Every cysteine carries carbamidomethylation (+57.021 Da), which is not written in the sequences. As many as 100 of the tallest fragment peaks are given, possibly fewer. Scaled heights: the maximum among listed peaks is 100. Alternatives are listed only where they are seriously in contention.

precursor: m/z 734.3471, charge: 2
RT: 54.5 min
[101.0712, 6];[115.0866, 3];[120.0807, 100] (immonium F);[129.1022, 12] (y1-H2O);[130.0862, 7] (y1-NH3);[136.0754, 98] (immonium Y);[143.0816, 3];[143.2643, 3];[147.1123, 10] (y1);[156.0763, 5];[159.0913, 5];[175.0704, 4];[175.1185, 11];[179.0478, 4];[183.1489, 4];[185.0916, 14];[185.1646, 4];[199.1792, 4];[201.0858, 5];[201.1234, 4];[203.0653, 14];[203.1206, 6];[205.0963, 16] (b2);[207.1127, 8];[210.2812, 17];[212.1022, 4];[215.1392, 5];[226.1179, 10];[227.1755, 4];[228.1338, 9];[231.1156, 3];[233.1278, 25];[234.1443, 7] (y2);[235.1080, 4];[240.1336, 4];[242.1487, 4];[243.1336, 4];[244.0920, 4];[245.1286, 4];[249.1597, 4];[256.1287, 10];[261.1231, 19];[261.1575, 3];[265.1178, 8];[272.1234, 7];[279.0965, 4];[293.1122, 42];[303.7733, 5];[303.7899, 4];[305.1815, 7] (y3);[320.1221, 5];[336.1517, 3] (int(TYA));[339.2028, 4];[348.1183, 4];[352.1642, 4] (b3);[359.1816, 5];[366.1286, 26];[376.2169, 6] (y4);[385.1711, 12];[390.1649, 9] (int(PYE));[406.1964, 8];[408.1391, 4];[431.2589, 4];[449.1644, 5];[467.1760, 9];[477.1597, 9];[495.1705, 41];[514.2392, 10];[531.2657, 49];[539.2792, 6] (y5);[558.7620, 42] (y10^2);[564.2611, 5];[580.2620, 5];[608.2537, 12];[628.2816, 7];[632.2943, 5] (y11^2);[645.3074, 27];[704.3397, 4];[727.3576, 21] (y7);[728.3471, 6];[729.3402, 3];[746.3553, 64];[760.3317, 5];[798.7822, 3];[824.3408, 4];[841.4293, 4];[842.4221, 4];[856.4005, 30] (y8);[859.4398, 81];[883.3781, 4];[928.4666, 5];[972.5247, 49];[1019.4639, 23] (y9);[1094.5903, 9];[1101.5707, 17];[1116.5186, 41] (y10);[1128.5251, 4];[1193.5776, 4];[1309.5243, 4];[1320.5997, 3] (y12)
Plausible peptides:
1. FGFPYESTYAASK | 99%
Calculated mass: 1466.6718 Da | Bonds covered: 11 of 12 | Residues whose order the peaks leave open: S7-T8

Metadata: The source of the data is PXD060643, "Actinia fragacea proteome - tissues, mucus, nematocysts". Sample source (organism): Actinia fragacea. Conditions of this sample: material: nematocysts; extract: SDT buffer protein extract, trypsin digest. The proteins were cleaved with trypsin. MS instrument: Q Exactive HF.